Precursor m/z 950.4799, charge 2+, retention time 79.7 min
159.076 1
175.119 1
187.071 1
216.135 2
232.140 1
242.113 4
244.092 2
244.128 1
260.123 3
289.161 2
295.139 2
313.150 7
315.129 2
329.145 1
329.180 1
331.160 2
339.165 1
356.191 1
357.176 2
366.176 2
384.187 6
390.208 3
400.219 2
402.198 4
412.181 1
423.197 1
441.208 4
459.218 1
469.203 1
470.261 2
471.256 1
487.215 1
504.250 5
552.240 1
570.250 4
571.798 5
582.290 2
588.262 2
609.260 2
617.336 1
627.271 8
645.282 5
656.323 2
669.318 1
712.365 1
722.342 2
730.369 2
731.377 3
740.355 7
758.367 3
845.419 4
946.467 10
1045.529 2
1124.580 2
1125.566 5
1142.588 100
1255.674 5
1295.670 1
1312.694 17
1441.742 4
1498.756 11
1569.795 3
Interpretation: SATAAGEGLPVTNNINTGGR, 0.99
PTMs: none
Molecular formula: C77H130N26O30
Explained intensity: 90%
Cleavages seen: 18 of 19
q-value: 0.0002
Measured neutral mass: 1898.945 Da
Order not fixed by the main ion series: S1-A2
Annotated peaks: {"159.076": "b2", "175.119": "y1", "187.071": "int GE", "232.140": "y2", "242.113": "b3-H2O", "244.092": "int GEG", "244.128": "int ATA", "260.123": "b3", "289.161": "y3", "313.150": "b4-H2O", "315.129": "int AGEG", "329.145": "int AAGE", "329.180": "int INT", "331.160": "b4", "357.176": "int GEGL", "384.187": "b5-H2O", "390.208": "y4", "402.198": "b5", "441.208": "b6-H2O", "459.218": "b6", "504.250": "y5", "570.250": "b7-H2O", "571.798": "y11++", "588.262": "b7", "617.336": "y6", "627.271": "b8-H2O", "645.282": "b8", "712.365": "y14-H2O++", "730.369": "a9", "731.377": "y7", "740.355": "b9-H2O", "758.367": "b9", "845.419": "y8", "946.467": "y9", "1045.529": "y10", "1124.580": "y11-H2O", "1125.566": "y11-NH3", "1142.588": "y11", "1255.674": "y12", "1295.670": "y13-NH3", "1312.694": "y13", "1441.742": "y14", "1498.756": "y15", "1569.795": "y16"}

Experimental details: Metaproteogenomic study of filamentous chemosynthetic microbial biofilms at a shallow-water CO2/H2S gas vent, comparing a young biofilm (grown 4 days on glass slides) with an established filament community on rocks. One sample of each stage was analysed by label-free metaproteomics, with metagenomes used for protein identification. Sample conditions: organism: microbial mat metagenome (Epsilon- and Gammaproteobacteria); material: filamentous microbial biofilm; setting: shallow-water marine gas vent, about 3 m depth; extract: total protein, Laemmli buffer and urea, in-gel trypsin digest; method: label-free nanoLC-MS/MS, C18, Q Exactive HF, data-dependent acquisition. Digestion was done with trypsin.